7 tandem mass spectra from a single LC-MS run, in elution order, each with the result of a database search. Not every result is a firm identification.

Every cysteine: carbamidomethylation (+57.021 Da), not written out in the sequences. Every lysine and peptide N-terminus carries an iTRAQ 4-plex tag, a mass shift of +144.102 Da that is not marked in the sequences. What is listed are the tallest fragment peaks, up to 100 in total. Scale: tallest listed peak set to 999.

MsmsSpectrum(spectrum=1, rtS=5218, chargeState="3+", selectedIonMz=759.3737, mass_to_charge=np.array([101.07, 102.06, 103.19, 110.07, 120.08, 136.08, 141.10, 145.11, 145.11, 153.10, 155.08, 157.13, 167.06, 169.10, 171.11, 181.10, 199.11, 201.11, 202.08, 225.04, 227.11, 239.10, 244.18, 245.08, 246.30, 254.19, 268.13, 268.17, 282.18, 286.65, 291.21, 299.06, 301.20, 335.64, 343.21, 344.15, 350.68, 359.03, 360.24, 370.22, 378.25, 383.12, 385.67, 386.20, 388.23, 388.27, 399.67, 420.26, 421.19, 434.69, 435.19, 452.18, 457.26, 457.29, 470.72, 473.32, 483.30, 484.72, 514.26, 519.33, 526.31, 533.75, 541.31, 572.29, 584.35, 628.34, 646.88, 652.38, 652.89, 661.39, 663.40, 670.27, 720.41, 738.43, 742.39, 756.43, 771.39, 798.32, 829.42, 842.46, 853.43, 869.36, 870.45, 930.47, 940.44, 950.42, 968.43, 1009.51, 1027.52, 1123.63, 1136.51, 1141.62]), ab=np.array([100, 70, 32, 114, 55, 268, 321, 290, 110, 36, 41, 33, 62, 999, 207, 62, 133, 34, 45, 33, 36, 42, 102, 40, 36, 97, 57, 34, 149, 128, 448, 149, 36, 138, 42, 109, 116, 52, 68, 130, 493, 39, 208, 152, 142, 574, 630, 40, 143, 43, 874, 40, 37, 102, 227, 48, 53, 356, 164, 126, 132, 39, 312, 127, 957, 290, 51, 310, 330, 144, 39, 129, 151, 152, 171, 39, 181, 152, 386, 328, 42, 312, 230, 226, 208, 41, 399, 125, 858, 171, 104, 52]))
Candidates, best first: {"RS[Phospho]SDQAVPAIPTSNSYSK": "55%", "RSS[Phospho]DQAVPAIPTSNSYSK": "45%"}
The site of the modification is ambiguous.
Source protein: Serine/threonine-protein kinase MARK2 (Mark2, Q05512)
Explained peaks (first sequence): 291.21 y1, 378.25 y2, 541.31 y3, 628.34 y4, 742.39 y5, 829.42 y6, 930.47 y7, 1027.52 y8, 514.26 y8++, 670.27 b4, 335.64 b4++, 798.32 b5, 399.67 b5++, 869.36 b6, 435.19 b6++, 968.43 b7, 484.72 b7++, 1136.51 b9, 360.24 y2-H2O, 1009.51 y8-H2O, 457.26 b3-H3PO4, 572.29 b4-H3PO4, 286.65 b4-H3PO4++, 350.68 b5-H3PO4++, 771.39 b6-H3PO4, 386.20 b6-H3PO4++, 870.45 b7-H3PO4, 950.42 b7-H2O, 940.44 a7, 141.10 internal-PA-CO, 169.10 internal-PA, 171.11 internal-AV, 181.10 internal-PT-H2O, 199.11 internal-PT, 202.08 internal-SN, 268.17 internal-AVP, 282.18 internal-PAI, 452.18 internal-SNSY, 101.07 imm. Q, 136.08 imm. Y, 145.11 intact tag

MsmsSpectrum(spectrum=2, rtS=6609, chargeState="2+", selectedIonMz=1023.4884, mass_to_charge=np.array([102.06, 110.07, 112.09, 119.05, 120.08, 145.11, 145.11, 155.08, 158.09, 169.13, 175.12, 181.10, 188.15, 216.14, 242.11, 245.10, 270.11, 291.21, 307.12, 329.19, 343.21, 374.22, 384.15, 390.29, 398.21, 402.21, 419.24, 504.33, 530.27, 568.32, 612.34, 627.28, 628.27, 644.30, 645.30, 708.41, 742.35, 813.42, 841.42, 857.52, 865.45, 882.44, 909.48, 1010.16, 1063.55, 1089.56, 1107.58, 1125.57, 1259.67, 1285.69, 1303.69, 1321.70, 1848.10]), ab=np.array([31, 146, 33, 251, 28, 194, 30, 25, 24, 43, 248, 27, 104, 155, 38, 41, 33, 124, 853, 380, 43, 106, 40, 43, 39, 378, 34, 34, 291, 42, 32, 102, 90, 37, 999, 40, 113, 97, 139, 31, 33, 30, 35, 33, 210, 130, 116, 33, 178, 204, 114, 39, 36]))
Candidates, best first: {"AGEQDPVPTPAELTS[Phospho]PGR": "95%"}
Explained intensity: 57%
Bond coverage: 8 of 17
Source protein: Sorbin and SH3 domain-containing protein 1 (Sorbs1, Q62417)
Order not shown by the fragments: G2-E3, P8-S15, P16-G17
Explained peaks: 175.12 y1, 329.19 y3, 216.14 b1, 402.21 b3, 530.27 b4, 645.30 b5, 742.35 b6, 841.42 b7, 158.09 y1-NH3, 398.21 y4-H3PO4, 612.34 y6-H3PO4, 909.48 y9-H3PO4, 1107.58 y11-H3PO4, 1303.69 y13-H3PO4, 627.28 b5-H2O, 628.27 b5-NH3, 188.15 a1, 374.22 a3, 813.42 a7, 155.08 internal-PG, 102.06 imm. E, 112.09 imm. R-NH3, 145.11 intact tag

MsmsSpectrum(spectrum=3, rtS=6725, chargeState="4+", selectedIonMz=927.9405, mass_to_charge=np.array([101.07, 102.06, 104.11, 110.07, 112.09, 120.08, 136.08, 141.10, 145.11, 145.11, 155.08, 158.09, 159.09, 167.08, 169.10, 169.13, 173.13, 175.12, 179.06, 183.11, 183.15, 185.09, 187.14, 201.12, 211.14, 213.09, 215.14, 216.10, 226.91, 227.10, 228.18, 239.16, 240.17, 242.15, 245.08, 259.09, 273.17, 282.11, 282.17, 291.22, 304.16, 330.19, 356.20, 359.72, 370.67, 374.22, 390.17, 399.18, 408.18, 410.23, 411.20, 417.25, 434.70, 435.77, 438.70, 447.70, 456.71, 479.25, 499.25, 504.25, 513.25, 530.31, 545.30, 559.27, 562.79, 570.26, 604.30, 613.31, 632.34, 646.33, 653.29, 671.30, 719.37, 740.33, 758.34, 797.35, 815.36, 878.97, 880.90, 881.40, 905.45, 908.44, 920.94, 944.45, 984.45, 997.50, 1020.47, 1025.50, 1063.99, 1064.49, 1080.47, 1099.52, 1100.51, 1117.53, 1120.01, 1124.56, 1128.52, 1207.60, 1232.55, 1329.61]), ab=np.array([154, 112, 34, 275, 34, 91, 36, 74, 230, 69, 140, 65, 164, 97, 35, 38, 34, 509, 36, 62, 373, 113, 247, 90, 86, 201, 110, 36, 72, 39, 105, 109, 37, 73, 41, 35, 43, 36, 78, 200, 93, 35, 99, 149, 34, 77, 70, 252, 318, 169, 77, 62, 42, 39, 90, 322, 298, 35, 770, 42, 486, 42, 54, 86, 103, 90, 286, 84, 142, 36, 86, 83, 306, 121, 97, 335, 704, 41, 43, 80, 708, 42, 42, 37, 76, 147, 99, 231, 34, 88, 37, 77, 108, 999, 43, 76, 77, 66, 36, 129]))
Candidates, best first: {"HQCTSGPIVTLQGNDKSTS[Phospho]PDPDWSSQLER": "50%", "HQCTSGPIVTLQGNDKS[Phospho]TSPDPDWSSQLER": "20%", "HQCTSGPIVT[Phospho]LQGNDKSTSPDPDWSSQLER": "15%", "HQCTSGPIVTLQGNDKST[Phospho]SPDPDWSSQLER": "10%"}
The site of the modification is ambiguous.
Source protein: Synaptopodin-2 (Synpo2, Q91YE8)
Explained peaks (first sequence): 175.12 y1, 304.16 y2, 417.25 y3, 545.30 y4, 632.34 y5, 719.37 y6, 905.45 y7, 1020.47 y8, 1117.53 y9, 559.27 y9++, 1232.55 y10, 1329.61 y11, 1100.51 y28+++, 282.17 b1, 410.23 b2, 570.26 b3, 671.30 b4, 758.34 b5, 815.36 b6, 408.18 b6++, 456.71 b7++, 1025.50 b8, 513.25 b8++, 1124.56 b9, 562.79 b9++, 613.31 b10++, 158.09 y1-NH3, 1099.52 y9-H2O, 653.29 b4-H2O, 740.33 b5-H2O, 370.67 b5-H2O++, 797.35 b6-H2O, 399.18 b6-H2O++, 447.70 b7-H2O++, 504.25 b8-H2O++, 1207.60 b10-H2O, 604.30 b10-H2O++, 997.50 a8, 155.08 internal-GP, 173.13 internal-VT-CO, 183.11 internal-VT-H2O, 183.15 internal-PI-CO, 185.09 internal-PD-CO, 187.14 internal-TL-CO, 201.12 internal-VT, 211.14 internal-PI, 213.09 internal-PD, 215.14 internal-TL, 216.10 internal-SQ, 242.15 internal-LQ, 101.07 imm. Q, 102.06 imm. E, 110.07 imm. H, 112.09 imm. R-NH3, 159.09 imm. W, 145.11 intact tag

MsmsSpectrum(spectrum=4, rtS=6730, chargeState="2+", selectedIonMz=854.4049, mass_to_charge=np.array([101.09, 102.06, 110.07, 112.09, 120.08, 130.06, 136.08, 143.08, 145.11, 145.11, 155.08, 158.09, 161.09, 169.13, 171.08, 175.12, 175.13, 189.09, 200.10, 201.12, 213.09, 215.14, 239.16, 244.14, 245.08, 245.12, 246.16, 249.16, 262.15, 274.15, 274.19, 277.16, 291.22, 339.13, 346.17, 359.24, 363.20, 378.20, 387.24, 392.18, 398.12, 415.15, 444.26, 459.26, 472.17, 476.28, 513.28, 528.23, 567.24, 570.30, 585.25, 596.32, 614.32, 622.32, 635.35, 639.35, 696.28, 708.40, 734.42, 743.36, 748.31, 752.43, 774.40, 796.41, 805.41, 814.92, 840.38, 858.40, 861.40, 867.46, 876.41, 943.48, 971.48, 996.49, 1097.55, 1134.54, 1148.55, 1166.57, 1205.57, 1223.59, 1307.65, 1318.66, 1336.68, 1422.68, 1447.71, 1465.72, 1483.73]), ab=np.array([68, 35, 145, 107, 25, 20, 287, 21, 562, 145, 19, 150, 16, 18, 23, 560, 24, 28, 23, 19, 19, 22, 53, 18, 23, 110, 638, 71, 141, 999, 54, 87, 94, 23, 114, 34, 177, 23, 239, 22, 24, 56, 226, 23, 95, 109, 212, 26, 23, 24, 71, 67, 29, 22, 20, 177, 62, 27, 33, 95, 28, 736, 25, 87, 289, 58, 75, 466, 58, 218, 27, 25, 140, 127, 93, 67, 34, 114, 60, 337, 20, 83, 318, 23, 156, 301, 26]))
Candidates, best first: {"ELGS[Phospho]TEDIYITSR": "98%"}
Explained intensity: 78%
Bond coverage: 12 of 12
Source protein: Disheveled-associated activator of morphogenesis 2 (Daam2, Q80U19)
Order not shown by the fragments: none
Explained peaks: 175.12 y1, 262.15 y2, 363.20 y3, 476.28 y4, 639.35 y5, 752.43 y6, 867.46 y7, 996.49 y8, 1097.55 y9, 274.15 b1, 387.24 b2, 444.26 b3, 158.09 y1-NH3, 244.14 y2-H2O, 245.12 y2-NH3, 346.17 y3-NH3, 459.26 y4-NH3, 622.32 y5-NH3, 734.42 y6-H2O, 1166.57 y10-H3PO4, 1223.59 y11-H3PO4, 1336.68 y12-H3PO4, 513.28 b4-H3PO4, 614.32 b5-H3PO4, 743.36 b6-H3PO4, 858.40 b7-H3PO4, 971.48 b8-H3PO4, 1134.54 b9-H3PO4, 246.16 a1, 359.24 a2, 805.41 prec-H3PO4++, 161.09 internal-TS-CO, 171.08 internal-TS-H2O, 189.09 internal-TS, 215.14 internal-IT, 245.08 internal-ED, 249.16 internal-IY-CO, 277.16 internal-IY, 378.20 internal-YIT, 392.18 internal-DIY, 102.06 imm. E, 112.09 imm. R-NH3, 136.08 imm. Y, 145.11 intact tag

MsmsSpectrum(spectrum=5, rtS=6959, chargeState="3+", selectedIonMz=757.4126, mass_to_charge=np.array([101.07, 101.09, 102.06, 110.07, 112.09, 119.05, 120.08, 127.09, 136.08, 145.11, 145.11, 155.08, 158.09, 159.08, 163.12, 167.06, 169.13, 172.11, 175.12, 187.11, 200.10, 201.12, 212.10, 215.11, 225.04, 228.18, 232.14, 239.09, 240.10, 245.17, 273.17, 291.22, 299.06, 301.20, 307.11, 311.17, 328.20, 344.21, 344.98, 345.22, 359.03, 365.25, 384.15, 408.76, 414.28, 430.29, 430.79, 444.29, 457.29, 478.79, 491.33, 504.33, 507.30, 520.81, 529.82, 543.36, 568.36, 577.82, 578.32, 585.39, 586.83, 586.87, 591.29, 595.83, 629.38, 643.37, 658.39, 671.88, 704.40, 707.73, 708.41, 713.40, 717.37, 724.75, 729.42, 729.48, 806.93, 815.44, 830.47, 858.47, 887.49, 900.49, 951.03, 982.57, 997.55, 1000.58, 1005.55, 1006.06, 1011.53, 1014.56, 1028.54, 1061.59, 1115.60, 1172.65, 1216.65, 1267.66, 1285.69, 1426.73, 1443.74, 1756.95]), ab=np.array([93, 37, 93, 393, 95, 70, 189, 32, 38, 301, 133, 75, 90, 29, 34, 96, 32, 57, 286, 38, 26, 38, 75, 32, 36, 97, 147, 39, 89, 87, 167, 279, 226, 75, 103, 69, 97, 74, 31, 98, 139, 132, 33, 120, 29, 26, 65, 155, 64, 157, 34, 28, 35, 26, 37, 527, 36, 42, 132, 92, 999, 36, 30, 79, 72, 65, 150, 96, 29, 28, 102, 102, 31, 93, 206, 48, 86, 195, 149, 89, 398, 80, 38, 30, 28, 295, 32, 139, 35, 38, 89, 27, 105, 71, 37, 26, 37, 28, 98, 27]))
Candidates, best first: {"QALKSAS[Phospho]TDLGTADVVLGR": "85%"}
Explained intensity: 58%
Bond coverage: 17 of 18
Source protein: R3H domain-containing protein 2 (R3hdm2, Q80TM6)
Order not shown by the fragments: A6-S7
Explained peaks: 175.12 y1, 232.14 y2, 345.22 y3, 444.29 y4, 543.36 y5, 658.39 y6, 729.42 y7, 830.47 y8, 887.49 y9, 1000.58 y10, 1115.60 y11, 1216.65 y12, 273.17 b1, 344.21 b2, 457.29 b3, 729.48 b4, 365.25 b4++, 408.76 b5++, 158.09 y1-NH3, 215.11 y2-NH3, 328.20 y3-NH3, 982.57 y10-H2O, 1285.69 y13-H3PO4, 1443.74 y15-H3PO4, 858.47 y16-H3PO4++, 478.79 b7-H3PO4++, 1172.65 b9-H3PO4, 586.83 b9-H3PO4++, 643.37 b10-H3PO4++, 671.88 b11-H3PO4++, 815.44 b14-H3PO4++, 1011.53 b17-NH3++, 245.17 a1, 724.75 prec-H3PO4+++, 159.08 internal-SA, 101.07 imm. Q, 112.09 imm. R-NH3, 145.11 intact tag

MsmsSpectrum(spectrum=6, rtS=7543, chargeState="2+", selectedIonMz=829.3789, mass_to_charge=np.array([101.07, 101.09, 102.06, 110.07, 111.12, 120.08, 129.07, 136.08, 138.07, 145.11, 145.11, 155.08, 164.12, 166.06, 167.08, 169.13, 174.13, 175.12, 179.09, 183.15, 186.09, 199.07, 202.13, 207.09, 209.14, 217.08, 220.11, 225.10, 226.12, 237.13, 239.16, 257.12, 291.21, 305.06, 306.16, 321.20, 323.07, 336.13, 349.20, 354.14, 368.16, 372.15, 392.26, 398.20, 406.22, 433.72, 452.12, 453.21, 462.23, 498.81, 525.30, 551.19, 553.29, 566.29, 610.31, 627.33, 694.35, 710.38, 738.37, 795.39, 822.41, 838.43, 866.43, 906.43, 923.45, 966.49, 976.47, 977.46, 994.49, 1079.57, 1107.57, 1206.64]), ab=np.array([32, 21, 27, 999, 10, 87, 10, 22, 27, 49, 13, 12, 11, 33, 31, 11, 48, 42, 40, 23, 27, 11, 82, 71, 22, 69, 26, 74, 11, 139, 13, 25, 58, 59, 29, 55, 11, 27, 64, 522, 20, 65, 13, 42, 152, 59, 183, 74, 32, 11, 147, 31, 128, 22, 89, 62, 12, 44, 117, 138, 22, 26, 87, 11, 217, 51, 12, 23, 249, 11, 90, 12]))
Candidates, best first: {"GFGFGQGAGALVHS[Phospho]E": "99%"}
Explained intensity: 82%
Bond coverage: 12 of 14
Source protein: Cysteine and glycine-rich protein 1 (Csrp1, P97315)
Order not shown by the fragments: H13-E15
Explained peaks: 452.12 y3, 551.19 y4, 202.13 b1, 349.20 b2, 406.22 b3, 553.29 b4, 610.31 b5, 738.37 b6, 795.39 b7, 866.43 b8, 923.45 b9, 994.49 b10, 1107.57 b11, 1206.64 b12, 217.08 y2-H3PO4, 354.14 y3-H3PO4, 453.21 y4-H3PO4, 566.29 y5-H3PO4, 694.35 y7-H3PO4, 822.41 y9-H3PO4, 906.43 b9-NH3, 976.47 b10-H2O, 977.46 b10-NH3, 174.13 a1, 321.20 a2, 525.30 a4, 710.38 a6, 838.43 a8, 966.49 a10, 1079.57 a11, 129.07 internal-GA, 186.09 internal-GQ, 209.14 internal-VH-CO, 237.13 internal-VH, 257.12 internal-QGA, 305.06 internal-HS[Phospho], 101.07 imm. Q, 102.06 imm. E, 110.07 imm. H, 120.08 imm. F, 145.11 intact tag

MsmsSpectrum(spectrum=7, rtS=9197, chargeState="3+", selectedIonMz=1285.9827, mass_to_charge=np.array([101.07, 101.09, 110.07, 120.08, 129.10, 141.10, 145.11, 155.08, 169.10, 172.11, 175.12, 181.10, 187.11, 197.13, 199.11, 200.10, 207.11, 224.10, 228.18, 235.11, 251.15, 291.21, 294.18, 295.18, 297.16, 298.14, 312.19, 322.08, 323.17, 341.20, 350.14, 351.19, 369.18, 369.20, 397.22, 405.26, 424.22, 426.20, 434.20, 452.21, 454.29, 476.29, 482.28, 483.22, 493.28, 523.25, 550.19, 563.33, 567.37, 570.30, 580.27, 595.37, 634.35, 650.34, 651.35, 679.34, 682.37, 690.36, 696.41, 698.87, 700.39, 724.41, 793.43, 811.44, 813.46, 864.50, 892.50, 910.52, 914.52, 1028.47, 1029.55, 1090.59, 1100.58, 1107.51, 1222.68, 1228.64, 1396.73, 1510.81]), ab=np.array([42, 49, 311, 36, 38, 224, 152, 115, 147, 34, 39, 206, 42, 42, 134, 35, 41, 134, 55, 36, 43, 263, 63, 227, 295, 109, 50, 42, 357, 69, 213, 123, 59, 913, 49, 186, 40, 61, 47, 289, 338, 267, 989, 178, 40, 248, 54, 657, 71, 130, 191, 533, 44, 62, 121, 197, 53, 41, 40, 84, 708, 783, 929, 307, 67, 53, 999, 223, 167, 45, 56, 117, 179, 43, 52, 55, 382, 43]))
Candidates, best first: {"SHILESVPT[Phospho]LPGSVEAGVSFDLPAQADTLHSANK": "65%", "SHILESVPTLPGS[Phospho]VEAGVSFDLPAQADTLHSANK": "20%", "SHILESVPTLPGSVEAGVS[Phospho]FDLPAQADTLHSANK": "10%"}
The site of the modification is ambiguous.
Source protein: WASH complex subunit 2 (Washc2, Q6PGL7)
Explained peaks (first sequence): 291.21 y1, 405.26 y2, 476.29 y3, 563.33 y4, 700.39 y5, 813.46 y6, 914.52 y7, 1029.55 y8, 1100.58 y9, 1228.64 y10, 650.34 y11++, 1396.73 y12, 698.87 y12++, 369.20 b2, 482.28 b3, 595.37 b4, 724.41 b5, 811.44 b6, 910.52 b7, 682.37 y5-H2O, 690.36 y12-NH3++, 351.19 b2-H2O, 793.43 b6-H2O, 397.22 b6-H2O++, 892.50 b7-H2O, 1090.59 b9-H3PO4, 341.20 a2, 454.29 a3, 567.37 a4, 141.10 internal-PA-CO, 155.08 internal-PG, 169.10 internal-PA, 172.11 internal-AQ-CO, 187.11 internal-SV, 197.13 internal-VP, 200.10 internal-AQ, 207.11 internal-SF-CO, 235.11 internal-SF, 251.15 internal-HI, 297.16 internal-PAQ, 350.14 internal-SFD, 483.22 internal-PAQAD, 493.28 internal-HILE, 101.07 imm. Q, 110.07 imm. H, 120.08 imm. F, 145.11 intact tag

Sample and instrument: Organism: Mus musculus. The proteins had been digested by trypsin. The instrument in this experiment was Q Exactive.